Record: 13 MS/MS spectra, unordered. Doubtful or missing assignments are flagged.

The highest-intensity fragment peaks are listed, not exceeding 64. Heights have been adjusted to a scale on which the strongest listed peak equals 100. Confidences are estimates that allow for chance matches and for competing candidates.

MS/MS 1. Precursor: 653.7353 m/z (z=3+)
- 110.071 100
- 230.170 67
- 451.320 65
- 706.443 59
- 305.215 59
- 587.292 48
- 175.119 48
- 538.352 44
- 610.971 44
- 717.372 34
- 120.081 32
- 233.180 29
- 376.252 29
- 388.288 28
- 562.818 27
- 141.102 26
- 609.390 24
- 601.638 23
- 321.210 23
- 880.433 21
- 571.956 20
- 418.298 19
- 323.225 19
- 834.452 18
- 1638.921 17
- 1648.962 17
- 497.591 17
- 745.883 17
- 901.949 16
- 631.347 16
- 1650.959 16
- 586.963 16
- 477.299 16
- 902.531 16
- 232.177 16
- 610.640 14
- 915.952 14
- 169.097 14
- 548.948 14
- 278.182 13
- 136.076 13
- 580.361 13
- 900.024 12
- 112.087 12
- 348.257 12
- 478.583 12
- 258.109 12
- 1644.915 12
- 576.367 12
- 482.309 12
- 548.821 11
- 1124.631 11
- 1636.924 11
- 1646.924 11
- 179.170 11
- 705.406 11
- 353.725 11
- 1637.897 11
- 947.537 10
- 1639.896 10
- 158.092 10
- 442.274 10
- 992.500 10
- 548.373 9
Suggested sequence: [TMTpro]-ATVEELK[TMTpro]EK[TMTpro] (highly likely)
Protein's organism: Homo sapiens
Measured neutral mass: 1958.184 Da
Assigned peaks:
305.215 → tag ion
348.257 → a1
376.252 → b1
451.320 → y1
477.299 → b2
548.373 → a3
576.367 → b3
580.361 → y2
705.406 → b4
834.452 → b5
947.537 → b6

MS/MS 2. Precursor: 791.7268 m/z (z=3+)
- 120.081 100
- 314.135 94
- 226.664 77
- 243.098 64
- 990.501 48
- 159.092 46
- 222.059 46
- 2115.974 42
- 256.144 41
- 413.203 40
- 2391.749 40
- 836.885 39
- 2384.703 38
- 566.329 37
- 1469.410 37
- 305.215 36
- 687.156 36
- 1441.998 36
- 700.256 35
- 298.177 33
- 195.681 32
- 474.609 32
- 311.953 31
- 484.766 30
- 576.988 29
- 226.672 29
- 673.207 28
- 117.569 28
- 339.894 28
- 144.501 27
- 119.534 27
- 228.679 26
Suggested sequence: [Acetyl]-AEAVAAPISPWTM[Oxidation]AATIQAMER (about even)
Measured neutral mass: 2372.159 Da
Assigned peaks:
159.092 → immonium W
243.098 → b2
298.177 → PIS internal
314.135 → b3
413.203 → b4
990.501 → y9

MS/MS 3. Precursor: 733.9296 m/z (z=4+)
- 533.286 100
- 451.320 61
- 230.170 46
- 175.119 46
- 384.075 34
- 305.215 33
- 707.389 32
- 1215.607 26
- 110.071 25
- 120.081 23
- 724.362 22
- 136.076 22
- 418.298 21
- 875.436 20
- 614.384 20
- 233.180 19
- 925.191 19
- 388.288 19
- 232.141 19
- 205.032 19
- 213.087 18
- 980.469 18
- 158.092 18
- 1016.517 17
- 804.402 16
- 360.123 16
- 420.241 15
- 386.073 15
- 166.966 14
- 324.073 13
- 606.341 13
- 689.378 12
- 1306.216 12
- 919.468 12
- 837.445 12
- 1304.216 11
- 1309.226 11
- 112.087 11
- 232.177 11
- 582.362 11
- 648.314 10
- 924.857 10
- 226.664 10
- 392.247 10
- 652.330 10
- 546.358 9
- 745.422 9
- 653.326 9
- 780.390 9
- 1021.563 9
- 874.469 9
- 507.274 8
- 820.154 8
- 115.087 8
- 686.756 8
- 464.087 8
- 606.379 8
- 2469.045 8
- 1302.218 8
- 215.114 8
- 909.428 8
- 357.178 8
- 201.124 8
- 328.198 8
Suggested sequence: [TMTpro]-SLTLARPLK[TMTpro]EPSGVAGVDGMLGR (highly likely)
Protein's organism: Homo sapiens
Measured neutral mass: 2931.689 Da
Assigned peaks:
112.087 → immonium R-NH3
158.092 → y1-NH3
175.119 → y1
215.114 → y2-NH3
232.141 → y2
305.215 → tag ion
328.198 → y3-NH3
392.247 → b1
533.286 → y5
606.379 → b3
648.314 → y6
686.756 → b14^3
804.402 → y8
875.436 → y9
1215.607 → y13

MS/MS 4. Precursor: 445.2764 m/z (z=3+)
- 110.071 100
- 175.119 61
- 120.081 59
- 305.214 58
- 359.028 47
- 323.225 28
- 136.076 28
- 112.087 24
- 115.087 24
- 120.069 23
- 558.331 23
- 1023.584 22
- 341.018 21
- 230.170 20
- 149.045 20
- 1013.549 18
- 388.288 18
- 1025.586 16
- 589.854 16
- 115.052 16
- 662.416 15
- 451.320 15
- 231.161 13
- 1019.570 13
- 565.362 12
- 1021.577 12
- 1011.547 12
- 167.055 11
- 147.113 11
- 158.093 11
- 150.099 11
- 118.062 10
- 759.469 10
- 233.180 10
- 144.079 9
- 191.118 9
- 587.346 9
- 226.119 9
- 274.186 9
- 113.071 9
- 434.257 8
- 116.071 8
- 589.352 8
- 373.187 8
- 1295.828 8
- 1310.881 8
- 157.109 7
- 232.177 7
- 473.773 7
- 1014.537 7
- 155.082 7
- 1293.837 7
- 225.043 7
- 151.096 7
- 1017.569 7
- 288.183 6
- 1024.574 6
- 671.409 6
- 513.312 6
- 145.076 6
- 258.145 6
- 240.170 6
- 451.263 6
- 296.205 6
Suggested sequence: [TMTpro]-RNPPGGK[TMTpro] (highly likely)
Protein's organism: Homo sapiens
Measured neutral mass: 1332.807 Da
Assigned peaks:
112.087 → immonium R-NH3
231.161 → b1^2
288.183 → b2^2
305.214 → tag ion
451.320 → y1
558.331 → b2-NH3
565.362 → y3
662.416 → y4
759.469 → y5

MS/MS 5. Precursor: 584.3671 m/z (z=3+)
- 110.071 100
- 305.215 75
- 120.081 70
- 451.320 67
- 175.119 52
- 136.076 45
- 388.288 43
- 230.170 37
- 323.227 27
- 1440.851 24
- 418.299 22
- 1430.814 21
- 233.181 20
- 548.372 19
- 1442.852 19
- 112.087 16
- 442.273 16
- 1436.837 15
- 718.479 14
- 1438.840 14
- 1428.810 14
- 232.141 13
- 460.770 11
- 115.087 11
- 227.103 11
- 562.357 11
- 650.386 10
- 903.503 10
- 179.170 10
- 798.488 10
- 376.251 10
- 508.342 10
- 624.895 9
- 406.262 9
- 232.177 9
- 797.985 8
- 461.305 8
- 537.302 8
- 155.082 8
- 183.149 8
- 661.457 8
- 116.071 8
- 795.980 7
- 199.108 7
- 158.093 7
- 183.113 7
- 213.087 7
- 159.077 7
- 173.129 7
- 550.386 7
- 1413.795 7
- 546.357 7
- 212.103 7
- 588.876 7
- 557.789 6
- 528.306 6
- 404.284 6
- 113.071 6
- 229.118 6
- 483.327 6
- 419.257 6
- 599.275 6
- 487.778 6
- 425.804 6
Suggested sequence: [TMTpro]-TMLNRIPLGK[TMTpro] (highly likely)
Protein's organism: Homo sapiens
Measured neutral mass: 1750.079 Da
Assigned peaks:
112.087 → immonium R-NH3
305.215 → tag ion
406.262 → b1
451.320 → y1
460.770 → b5^2
508.342 → y2
537.302 → b2
650.386 → b3
718.479 → y4
903.503 → b5-NH3

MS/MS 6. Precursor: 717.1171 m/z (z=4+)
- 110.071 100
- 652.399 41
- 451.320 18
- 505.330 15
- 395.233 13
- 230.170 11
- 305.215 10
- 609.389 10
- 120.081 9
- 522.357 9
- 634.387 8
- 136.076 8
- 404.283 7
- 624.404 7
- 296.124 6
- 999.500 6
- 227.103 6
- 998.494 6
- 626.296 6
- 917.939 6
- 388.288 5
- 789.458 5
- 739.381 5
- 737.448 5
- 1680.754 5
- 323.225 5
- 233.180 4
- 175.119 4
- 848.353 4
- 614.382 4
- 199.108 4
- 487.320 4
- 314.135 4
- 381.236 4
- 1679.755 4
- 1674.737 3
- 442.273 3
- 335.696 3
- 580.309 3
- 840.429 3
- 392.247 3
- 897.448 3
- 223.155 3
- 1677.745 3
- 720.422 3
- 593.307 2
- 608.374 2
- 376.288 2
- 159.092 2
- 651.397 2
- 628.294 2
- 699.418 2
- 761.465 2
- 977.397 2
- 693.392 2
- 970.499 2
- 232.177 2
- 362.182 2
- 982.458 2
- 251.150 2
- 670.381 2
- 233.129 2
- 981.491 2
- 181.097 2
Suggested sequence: [TMTpro]-VTFHIEPYSNRDDQNMYK[TMTpro] (highly likely)
Protein's organism: Homo sapiens
Measured neutral mass: 2864.439 Da
Assigned peaks:
110.071 → immonium H
120.081 → immonium F
136.076 → immonium Y
199.108 → EP-CO internal
223.155 → HI-CO internal
227.103 → EP internal
251.150 → HI internal
305.215 → tag ion
376.288 → a1
395.233 → b4^2
404.283 → b1
451.320 → y1
487.320 → b2-H2O
505.330 → b2
614.382 → y2
624.404 → a3
634.387 → b3-H2O
652.399 → b3
761.465 → a4
789.458 → b4
917.939 → y12^2
970.499 → y5-NH3
982.458 → y13^2

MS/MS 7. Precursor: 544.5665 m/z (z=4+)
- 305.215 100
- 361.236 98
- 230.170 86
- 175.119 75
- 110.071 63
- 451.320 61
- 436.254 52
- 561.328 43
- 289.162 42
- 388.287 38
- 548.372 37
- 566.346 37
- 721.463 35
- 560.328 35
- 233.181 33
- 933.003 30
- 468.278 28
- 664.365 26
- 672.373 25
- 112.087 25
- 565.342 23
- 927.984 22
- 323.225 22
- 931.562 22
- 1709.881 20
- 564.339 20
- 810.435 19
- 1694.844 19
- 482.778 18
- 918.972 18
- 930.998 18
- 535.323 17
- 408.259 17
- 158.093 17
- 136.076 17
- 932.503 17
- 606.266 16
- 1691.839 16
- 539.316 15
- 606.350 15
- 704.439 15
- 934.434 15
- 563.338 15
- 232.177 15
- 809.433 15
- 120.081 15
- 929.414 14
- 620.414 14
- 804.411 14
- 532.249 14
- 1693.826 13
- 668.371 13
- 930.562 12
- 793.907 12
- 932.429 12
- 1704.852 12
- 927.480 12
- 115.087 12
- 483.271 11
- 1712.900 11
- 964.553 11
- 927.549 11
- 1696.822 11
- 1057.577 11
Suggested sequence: [TMTpro]-MVEK[TMTpro]DQDGGRK[TMTpro] (almost certain)
Protein's organism: Homo sapiens
Measured neutral mass: 2174.237 Da
Assigned peaks:
112.087 → immonium R-NH3
305.215 → tag ion
361.236 → y4^2
408.259 → a1
436.254 → b1
451.320 → y1
482.778 → y6^2
535.323 → b2
606.350 → b5^2
664.365 → b3
704.439 → y4-NH3
721.463 → y4
964.553 → y6

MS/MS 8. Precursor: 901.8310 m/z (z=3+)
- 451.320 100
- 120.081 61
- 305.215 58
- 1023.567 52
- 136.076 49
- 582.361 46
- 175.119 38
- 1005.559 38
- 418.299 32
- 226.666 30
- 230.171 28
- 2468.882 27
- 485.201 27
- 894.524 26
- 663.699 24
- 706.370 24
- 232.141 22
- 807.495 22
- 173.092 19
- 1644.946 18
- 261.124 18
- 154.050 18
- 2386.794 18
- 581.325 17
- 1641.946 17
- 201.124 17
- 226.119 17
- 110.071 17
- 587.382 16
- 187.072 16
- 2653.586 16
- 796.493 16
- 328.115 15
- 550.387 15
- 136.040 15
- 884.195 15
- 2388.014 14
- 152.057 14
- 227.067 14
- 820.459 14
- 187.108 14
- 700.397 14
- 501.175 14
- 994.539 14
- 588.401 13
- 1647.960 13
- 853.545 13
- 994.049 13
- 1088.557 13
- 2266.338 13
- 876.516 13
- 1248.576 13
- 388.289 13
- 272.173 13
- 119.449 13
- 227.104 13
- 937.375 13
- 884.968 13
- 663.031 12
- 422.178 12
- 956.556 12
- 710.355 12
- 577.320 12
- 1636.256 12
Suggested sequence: [TMTpro]-FELLSEPQSGDLTSVTLMK[TMTpro] (highly likely)
Protein's organism: Homo sapiens
Measured neutral mass: 2702.471 Da
Assigned peaks:
120.081 → immonium F
305.215 → tag ion
451.320 → y1
485.201 → PQSGD internal
581.325 → b2
582.361 → y2
796.493 → y4
807.495 → b4
876.516 → b5-H2O
894.524 → b5
1023.567 → b6

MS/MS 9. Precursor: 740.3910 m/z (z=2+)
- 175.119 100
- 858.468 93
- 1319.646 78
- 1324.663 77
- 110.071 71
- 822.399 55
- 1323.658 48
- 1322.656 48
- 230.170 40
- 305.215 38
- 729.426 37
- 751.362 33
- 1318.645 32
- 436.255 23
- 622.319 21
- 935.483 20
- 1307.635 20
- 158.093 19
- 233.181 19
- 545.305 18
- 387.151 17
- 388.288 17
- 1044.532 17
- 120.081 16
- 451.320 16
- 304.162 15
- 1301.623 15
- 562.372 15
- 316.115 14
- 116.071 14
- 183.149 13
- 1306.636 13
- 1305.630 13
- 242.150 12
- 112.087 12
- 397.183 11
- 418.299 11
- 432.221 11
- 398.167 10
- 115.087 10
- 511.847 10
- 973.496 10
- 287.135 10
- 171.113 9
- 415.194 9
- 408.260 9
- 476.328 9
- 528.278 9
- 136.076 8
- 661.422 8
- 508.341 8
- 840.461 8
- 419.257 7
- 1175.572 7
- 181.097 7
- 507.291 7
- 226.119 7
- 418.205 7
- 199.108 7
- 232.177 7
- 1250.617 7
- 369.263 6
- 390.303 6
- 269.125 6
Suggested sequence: [TMTpro]-MADEAILQER (almost certain)
Protein's organism: Homo sapiens
Measured neutral mass: 1478.767 Da
Assigned peaks:
112.087 → immonium R-NH3
158.093 → y1-NH3
175.119 → y1
287.135 → y2-NH3
304.162 → y2
305.215 → tag ion
316.115 → ADE internal
387.151 → ADEA internal
408.260 → a1
415.194 → y3-NH3
432.221 → y3
436.255 → b1
507.291 → b2
528.278 → y4-NH3
545.305 → y4
622.319 → b3
729.426 → y6
751.362 → b4
822.399 → b5
840.461 → y7-H2O
858.468 → y7
935.483 → b6
973.496 → y8
1044.532 → y9

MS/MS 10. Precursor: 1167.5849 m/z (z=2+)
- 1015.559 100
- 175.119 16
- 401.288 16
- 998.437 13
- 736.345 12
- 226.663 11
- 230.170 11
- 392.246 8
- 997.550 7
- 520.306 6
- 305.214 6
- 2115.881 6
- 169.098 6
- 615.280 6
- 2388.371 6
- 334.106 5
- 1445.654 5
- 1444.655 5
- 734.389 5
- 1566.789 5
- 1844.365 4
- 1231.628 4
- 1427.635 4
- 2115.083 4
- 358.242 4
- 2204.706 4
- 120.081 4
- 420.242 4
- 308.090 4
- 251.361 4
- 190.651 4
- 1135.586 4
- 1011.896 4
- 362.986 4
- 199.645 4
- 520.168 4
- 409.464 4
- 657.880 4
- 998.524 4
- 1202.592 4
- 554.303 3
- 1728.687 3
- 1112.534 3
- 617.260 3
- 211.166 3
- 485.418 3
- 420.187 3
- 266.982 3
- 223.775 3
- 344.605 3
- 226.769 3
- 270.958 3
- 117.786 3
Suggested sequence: [TMTpro]-SQM[Oxidation]TTSFTDPAISMDLLR (highly likely)
Protein's organism: Homo sapiens
Measured neutral mass: 2333.155 Da
Assigned peaks:
120.081 → immonium F
169.098 → PA internal
175.119 → y1
305.214 → tag ion
334.106 → SMD internal
392.246 → b1
401.288 → y3
520.306 → b2
615.280 → PAISMD internal
734.389 → y6
997.550 → y9-H2O
998.524 → y9-NH3
1015.559 → y9
1135.586 → precursor-CH4SO^2
1231.628 → y11
1566.789 → y14

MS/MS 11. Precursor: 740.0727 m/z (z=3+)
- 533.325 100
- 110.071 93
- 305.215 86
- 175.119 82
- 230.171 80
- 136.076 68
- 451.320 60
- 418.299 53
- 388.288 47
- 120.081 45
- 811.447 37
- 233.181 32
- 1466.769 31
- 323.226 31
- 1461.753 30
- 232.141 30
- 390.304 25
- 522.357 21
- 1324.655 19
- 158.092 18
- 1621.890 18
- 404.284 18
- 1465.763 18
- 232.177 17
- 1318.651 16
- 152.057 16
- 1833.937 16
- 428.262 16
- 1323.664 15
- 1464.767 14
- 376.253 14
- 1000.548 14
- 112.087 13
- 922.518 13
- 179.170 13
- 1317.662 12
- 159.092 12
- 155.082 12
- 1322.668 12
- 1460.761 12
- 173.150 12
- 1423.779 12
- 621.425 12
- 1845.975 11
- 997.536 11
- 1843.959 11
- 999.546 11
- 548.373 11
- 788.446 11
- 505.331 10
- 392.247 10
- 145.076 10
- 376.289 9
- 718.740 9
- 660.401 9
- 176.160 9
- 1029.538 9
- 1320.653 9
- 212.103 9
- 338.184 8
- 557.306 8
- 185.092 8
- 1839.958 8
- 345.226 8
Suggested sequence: [TMTpro]-LDPTGTFEK[TMTpro]EM[Oxidation]IGR (highly likely)
Protein's organism: Homo sapiens
Measured neutral mass: 2217.196 Da
Assigned peaks:
112.087 → immonium R-NH3
120.081 → immonium F
158.092 → y1-NH3
175.119 → y1
232.141 → y2
305.215 → tag ion
345.226 → y3
390.304 → a1
418.299 → b1
428.262 → y4-CH4SO
505.331 → a2
533.325 → b2
557.306 → y5-CH4SO
718.740 → precursor-CH4SO^3
788.446 → b5
1423.779 → y10-CH4SO
1621.890 → y12-CH4SO

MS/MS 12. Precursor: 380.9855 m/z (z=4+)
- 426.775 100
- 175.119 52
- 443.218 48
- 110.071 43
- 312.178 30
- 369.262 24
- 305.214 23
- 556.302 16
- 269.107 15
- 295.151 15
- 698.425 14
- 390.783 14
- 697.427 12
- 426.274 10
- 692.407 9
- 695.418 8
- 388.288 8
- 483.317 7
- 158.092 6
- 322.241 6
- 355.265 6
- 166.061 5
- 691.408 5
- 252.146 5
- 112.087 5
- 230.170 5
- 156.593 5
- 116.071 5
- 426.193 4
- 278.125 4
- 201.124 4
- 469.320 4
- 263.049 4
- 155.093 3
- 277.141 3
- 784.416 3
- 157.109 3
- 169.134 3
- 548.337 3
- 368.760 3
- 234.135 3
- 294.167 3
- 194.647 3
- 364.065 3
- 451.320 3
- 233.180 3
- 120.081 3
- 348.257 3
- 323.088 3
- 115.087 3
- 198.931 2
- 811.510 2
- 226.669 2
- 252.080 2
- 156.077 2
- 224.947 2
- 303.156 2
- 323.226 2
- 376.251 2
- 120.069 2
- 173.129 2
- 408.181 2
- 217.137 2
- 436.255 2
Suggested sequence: [TMTpro]-K[TMTpro]DILMHR (almost certain)
Protein's organism: Homo sapiens
Measured neutral mass: 1519.913 Da
Assigned peaks:
110.071 → immonium H
112.087 → immonium R-NH3
156.593 → y2^2
157.109 → y1-H2O
158.092 → y1-NH3
175.119 → y1
269.107 → MH internal
294.167 → y2-H2O
295.151 → y2-NH3
305.214 → tag ion
312.178 → y2
369.262 → b1^2
426.193 → y3-NH3
426.775 → b2^2
443.218 → y3
483.317 → b3^2
556.302 → y4
784.416 → y6

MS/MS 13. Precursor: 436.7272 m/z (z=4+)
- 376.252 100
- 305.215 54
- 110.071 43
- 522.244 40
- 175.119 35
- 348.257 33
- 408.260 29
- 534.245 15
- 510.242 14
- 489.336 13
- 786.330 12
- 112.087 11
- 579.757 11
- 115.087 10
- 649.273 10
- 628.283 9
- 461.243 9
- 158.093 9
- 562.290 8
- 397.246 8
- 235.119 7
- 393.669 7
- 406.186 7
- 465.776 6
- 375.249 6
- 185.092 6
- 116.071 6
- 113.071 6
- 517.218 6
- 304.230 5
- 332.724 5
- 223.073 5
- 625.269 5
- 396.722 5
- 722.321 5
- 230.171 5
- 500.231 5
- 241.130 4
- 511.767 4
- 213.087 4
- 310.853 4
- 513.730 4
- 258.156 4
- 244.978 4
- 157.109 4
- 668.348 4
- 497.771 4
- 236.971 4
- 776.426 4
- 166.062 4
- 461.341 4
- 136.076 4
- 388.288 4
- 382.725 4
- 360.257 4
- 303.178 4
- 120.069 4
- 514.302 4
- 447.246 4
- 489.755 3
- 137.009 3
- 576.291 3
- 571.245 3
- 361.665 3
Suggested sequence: [TMTpro]-AIPDTRHDQCQR (almost certain)
Protein's organism: Homo sapiens
Measured neutral mass: 1742.880 Da
Assigned peaks:
110.071 → immonium H
112.087 → immonium R-NH3
157.109 → y1-H2O
158.093 → y1-NH3
175.119 → y1
185.092 → PD-CO internal
213.087 → PD internal
258.156 → TR internal
303.178 → y2
305.215 → tag ion
348.257 → a1
376.252 → b1
393.669 → y6^2
406.186 → y3
461.341 → a2
489.336 → b2
510.242 → DTRH internal
513.730 → y8-NH3^2
517.218 → y4-NH3
522.244 → y8^2
534.245 → y4
571.245 → y9-NH3^2
579.757 → y9^2
628.283 → y10^2
649.273 → y5
722.321 → PDTRHD internal
786.330 → y6

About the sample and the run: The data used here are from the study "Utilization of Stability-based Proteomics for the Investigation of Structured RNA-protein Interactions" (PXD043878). The sample originates from Homo sapiens. Experimental condition: strain: LNCaP; material: nuclear lysate. Peptides were produced with trypsin as the protease. MS/MS on Orbitrap Exploris 480, fragmentation by HCD.